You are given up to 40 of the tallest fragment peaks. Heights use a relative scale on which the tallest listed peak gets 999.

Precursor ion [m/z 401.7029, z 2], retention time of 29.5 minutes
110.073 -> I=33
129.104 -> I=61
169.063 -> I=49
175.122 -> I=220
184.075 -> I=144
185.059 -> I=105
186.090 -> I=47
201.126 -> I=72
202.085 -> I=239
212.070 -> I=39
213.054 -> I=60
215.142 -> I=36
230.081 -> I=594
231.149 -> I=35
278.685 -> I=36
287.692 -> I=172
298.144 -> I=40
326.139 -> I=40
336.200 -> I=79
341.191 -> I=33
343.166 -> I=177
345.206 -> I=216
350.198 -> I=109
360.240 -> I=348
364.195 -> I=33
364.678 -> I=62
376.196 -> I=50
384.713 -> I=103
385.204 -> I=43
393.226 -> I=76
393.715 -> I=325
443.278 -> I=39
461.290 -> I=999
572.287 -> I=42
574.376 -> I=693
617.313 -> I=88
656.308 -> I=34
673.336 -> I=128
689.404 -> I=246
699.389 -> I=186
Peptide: none found

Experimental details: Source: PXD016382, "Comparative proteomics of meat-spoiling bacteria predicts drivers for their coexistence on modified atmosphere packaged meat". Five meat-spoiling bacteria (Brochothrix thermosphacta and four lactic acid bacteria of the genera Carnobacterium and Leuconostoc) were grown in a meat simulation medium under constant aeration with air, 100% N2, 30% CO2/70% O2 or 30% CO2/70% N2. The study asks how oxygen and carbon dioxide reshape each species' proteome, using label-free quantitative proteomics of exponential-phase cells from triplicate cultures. Proteins were cut into peptides with trypsin. Precursors were fragmented using HCD; instrument: Q Exactive HF-X.